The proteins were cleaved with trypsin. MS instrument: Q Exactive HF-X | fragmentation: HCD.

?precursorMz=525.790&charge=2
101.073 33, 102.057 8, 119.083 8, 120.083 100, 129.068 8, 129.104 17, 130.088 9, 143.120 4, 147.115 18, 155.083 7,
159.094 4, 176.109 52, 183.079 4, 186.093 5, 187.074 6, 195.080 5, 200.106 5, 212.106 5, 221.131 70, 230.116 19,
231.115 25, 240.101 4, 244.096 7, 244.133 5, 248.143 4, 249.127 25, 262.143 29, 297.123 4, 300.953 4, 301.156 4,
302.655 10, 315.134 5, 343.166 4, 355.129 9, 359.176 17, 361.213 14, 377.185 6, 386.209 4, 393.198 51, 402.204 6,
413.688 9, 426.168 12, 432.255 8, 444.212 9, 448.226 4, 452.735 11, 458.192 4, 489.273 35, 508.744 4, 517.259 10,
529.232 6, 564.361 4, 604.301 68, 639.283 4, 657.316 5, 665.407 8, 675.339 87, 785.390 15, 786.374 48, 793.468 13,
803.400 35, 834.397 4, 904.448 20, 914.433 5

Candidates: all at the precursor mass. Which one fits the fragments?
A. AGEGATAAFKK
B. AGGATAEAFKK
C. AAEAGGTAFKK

A
b and y ions matched in the spectrum: 7 for A, 4 for B and 4 for C.

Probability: 0.99
Peak labels: Imm-F 120.083 | a2 101.073 | a3 230.116 | y1 147.115 | y1-H2O 129.104 | y8 793.468 | b10++ 452.735 | y1-NH3 130.088 | y6 665.407 | b2 129.068 | Imm-E 102.057 | internal GEG 244.096 | b4 315.134 | internal ATA 244.133 | internal GATA 301.156 | y5 564.361 | b4-H2O 297.123 | b3-H2O 240.101